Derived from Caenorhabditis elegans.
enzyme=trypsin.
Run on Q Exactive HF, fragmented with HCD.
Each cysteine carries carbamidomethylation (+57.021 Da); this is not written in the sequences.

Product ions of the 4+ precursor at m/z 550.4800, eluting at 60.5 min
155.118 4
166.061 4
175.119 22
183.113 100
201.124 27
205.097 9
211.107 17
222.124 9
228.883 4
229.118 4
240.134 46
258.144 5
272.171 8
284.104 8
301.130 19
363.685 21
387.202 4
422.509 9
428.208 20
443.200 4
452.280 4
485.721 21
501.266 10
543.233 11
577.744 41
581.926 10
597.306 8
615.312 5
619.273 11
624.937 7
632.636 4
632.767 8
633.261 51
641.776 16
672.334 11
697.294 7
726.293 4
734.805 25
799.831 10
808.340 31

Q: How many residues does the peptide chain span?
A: Residue count: 17.

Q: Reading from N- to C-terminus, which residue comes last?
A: It is arginine (R).

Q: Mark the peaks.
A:
175.119	y1
363.685	y5++
428.208	y6++
485.721	y7++
543.233	y8++
229.118	b2
577.744	y9-H3PO4++
641.776	y10-H3PO4++
734.805	y12-H3PO4++
808.340	y13-H3PO4++
211.107	b2-H2O
615.312	b5-H2O
672.334	b6-H2O
201.124	a2
205.097	int. FG
240.134	int. EK-H2O
258.144	int. EK

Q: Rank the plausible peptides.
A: EVEKFGEQS(+79.97)DDEERHER 0.99

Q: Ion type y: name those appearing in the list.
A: y1, y5, y6, y7 and y8.